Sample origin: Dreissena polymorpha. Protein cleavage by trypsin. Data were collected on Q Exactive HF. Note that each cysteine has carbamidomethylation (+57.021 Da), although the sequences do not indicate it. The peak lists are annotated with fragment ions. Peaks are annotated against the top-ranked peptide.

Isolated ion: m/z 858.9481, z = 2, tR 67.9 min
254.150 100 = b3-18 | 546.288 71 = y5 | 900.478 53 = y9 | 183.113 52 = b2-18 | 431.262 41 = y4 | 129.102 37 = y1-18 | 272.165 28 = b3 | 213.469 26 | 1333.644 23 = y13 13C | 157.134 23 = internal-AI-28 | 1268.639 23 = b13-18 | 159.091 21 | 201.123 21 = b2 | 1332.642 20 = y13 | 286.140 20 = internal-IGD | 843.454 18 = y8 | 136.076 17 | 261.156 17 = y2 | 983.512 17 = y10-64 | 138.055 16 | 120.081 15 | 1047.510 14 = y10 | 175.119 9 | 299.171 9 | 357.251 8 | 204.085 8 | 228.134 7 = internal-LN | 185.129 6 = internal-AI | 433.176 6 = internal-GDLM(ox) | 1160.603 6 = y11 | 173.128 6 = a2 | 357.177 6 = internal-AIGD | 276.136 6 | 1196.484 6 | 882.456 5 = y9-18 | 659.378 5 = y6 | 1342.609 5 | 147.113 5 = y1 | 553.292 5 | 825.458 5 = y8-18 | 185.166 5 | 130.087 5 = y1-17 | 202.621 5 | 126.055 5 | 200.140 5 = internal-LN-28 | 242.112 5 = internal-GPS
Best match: VTAIGDLM(ox)GPSIN(deam)GLNK (confidence 99%)
Mods: oxidation on M8 and deamidation on N13
Precursor mass error: +3.1 ppm
Bonds covered: 12 of 16
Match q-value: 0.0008